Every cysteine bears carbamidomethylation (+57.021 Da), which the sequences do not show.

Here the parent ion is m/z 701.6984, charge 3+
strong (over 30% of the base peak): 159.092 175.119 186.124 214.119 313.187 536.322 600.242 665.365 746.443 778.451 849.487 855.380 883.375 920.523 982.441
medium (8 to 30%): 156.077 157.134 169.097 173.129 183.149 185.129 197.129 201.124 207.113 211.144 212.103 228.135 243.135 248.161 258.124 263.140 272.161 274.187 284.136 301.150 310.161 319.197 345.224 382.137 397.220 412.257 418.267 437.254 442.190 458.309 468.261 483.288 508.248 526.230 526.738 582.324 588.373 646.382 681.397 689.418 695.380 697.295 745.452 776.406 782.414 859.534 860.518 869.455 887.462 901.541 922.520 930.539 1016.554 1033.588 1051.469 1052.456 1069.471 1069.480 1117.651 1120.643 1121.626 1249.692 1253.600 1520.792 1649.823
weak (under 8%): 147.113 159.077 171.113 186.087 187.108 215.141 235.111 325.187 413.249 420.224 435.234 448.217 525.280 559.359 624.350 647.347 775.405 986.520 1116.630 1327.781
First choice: TPVGSFLGQLSSFSAVQLGAH
Confidence in the match: 0.90
Competing matches: none found
PTMs: none; Elemental formula: C95H147N25O29; Monoisotopic mass: 2102.0797 Da; Precursor error: -3.0 ppm; Share of listed intensity explained: 9%; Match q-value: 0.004; Observed mass: 2102.073 Da; Residues the ladder does not order: T1-Q9, L10-F13, G19-A20
Identified fragments: y1 156.077, y3 284.136, y4 397.220, y5 525.280, y5²⁺ 263.140, y6 624.350, y7 695.380, y8 782.414, b9 887.462, y5-NH3 508.248, b9-H2O 869.455, a2 171.113

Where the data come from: Sample from Sordaria macrospora. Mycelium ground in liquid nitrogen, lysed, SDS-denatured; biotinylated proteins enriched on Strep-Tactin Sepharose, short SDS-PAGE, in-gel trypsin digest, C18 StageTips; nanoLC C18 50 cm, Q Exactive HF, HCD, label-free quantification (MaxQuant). The enzyme used for digestion was trypsin. Note that the instrument was Q Exactive HF. Processing: isotope clusters collapsed and converted to charge 1; other peaks left as measured.